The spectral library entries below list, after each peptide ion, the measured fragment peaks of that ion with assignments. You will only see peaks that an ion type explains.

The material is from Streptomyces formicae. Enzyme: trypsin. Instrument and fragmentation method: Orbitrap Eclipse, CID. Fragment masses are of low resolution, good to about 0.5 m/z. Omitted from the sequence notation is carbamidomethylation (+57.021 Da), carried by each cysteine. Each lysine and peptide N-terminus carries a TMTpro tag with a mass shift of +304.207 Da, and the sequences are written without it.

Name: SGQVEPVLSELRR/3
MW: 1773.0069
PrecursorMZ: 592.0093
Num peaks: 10
451.83 115 b6 2+
485.30 999 y8 2+
577.27 411 b3
578.31 147 b3 isotope
643.31 131 y5-NH3
676.40 176 b4
773.36 148 y6
800.38 606 b12 2+
805.48 759 b5
806.37 146 b5 isotope
Posterior probability: 99%

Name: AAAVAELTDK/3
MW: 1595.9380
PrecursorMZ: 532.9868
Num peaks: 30
334.21 32 y3 2+
344.76 92 b5 2+
409.36 476 b6 2+
446.32 92 y5-H2O 2+
451.34 405 y1
452.31 55 y1 isotope
455.28 45 y5 2+
465.79 830 b7 2+
507.35 194 b8-H2O 2+
516.34 999 b8 2+
518.37 44 b3
527.09 547 precursor-H2O 3+
548.39 58 y2-H2O
564.81 155 b9-H2O 2+
566.37 647 y2
567.31 102 y2 isotope
573.90 82 b9 2+
617.41 121 b4
618.22 12 b4 isotope
649.42 61 y3-H2O
650.32 12 y3-H2O isotope
667.42 548 y3
668.40 107 y3 isotope
688.45 114 b5
689.47 28 b5 isotope
762.44 58 y4-H2O
763.44 16 y4-H2O isotope
780.53 31 y4
817.52 265 b6
818.45 67 b6 isotope
Posterior probability: 99%

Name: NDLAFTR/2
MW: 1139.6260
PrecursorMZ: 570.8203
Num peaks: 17
175.07 58 y1
259.14 63 y2-NH3
406.16 91 y3-NH3
419.18 26 b1
494.29 45 y4
517.43 23 b2-NH3
534.28 959 b2
561.78 200 precursor-H2O 2+
607.40 999 y5
608.46 72 y5 isotope
647.42 108 b3
718.43 291 b4
865.49 176 b5
866.55 112 b5 isotope
948.56 26 b6-H2O
966.57 179 b6
967.37 24 b6 isotope
Posterior probability: 98%

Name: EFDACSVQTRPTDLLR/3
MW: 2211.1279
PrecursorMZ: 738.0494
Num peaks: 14
401.36 446 y3
402.27 116 y3 isotope
434.29 52 b1
671.92 88 b9 2+
696.35 465 b3
697.38 138 b3 isotope
714.45 107 y6
723.81 91 y12 2+
758.91 312 y13 2+
890.41 84 y15 2+
906.93 999 b13 2+
962.95 68 b14 2+
971.44 58 y8
1020.01 370 b15 2+
Posterior probability: 99%